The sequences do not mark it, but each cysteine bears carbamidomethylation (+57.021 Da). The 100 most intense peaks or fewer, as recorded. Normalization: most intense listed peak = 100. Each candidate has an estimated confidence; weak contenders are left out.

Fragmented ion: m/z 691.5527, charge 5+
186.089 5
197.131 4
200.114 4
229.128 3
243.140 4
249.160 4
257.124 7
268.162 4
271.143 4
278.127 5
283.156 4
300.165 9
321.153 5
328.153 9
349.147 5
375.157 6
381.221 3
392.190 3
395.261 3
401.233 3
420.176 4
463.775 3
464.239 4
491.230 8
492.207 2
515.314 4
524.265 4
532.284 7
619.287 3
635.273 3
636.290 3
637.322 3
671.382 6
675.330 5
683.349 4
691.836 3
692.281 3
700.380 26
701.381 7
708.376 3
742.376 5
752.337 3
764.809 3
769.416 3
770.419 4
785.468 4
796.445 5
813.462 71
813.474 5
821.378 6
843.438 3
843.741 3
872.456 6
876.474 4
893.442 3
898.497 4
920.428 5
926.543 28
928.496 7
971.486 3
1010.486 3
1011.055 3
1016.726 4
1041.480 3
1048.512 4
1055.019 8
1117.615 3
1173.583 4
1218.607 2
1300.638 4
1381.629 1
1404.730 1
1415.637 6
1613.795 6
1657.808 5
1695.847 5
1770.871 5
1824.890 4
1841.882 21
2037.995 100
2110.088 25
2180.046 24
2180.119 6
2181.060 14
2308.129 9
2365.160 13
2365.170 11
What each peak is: 186.089 internal AN, 197.131 internal PV, 229.128 a3, 243.140 internal NK, 257.124 b3, 268.162 internal APV, 271.143 internal GAAA, 349.147 internal YGGA, 395.261 internal PAII, 463.775 b9++, 532.284 b5, 635.273 y5, 683.349 b7-NH3, 700.380 b7, 701.381 b7 M+1, 785.468 a8, 796.445 b8-NH3, 813.462 b8, 821.378 y6, 920.428 y7, 926.543 b9, 1010.486 y17-H2O++, 1011.055 b21-H2O++, 1048.512 y8, 1055.019 y18++, 1300.638 y10, 1404.730 y26-NH3++, 1415.637 y11, 1770.871 y14, 1824.890 y15-NH3, 1841.882 y15, 2037.995 y17, 2180.046 y19, 2181.060 y19 M+1, 2308.129 y21, 2365.160 y22
Hits: {"AANKFPAIIYGGAAAPVAIELDHDKVWNMQDK": "99%"}
Modified residues: none; Monoisotopic mass: 3452.7551 Da; Bond coverage: 18 of 31; Protein's organism: Klebsiella pneumoniae; Observed mass: 3452.727 Da

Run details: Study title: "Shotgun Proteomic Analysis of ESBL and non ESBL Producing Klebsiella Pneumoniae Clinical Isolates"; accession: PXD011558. The sample comes from Klebsiella pneumoniae subsp. pneumoniae KP5-1. Shotgun proteomics of clinical Klebsiella pneumoniae isolates, comparing isolates that produce extended-spectrum beta-lactamase (ESBL) with non-producers. The sample was digested using trypsin. Spectra were acquired on TripleTOF 5600.